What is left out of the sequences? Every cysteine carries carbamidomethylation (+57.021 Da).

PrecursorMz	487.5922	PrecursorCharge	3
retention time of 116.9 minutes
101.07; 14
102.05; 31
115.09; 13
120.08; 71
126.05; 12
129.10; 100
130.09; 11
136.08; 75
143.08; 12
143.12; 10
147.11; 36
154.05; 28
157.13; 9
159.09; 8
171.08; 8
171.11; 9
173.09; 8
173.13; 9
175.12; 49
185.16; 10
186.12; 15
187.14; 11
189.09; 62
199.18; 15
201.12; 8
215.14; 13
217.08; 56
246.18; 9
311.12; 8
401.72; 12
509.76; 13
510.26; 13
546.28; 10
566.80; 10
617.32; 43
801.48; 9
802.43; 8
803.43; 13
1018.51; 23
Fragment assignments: 189.09 a2+; 217.08 b2+; 175.12 y1+; 617.32 y5+; 102.05 immonium E; 1018.51 y9+; 510.26 y9++ 13C; 509.76 y9++; 401.72 y7++; 546.28 y4+; 802.43 y7+
Proposed sequence: SEILTDGKAEIER
Assignment confidence: confident, 99%
Molecular formula: C61H105N17O24; Calculated mass: 1459.7518 Da; Mass error: +2.0 ppm; Matched intensity: 37%; Bond coverage: 6 of 12; Organism: Phaeocystis antarctica; Residues the ladder does not order: S1-E2, T5-D6, G7-K8, E10-E12

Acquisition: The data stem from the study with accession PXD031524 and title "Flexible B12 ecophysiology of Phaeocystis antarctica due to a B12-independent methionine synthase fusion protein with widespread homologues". Organism: Phaeocystis antarctica. The protease here was trypsin. What were the spectra measured on? Q Exactive.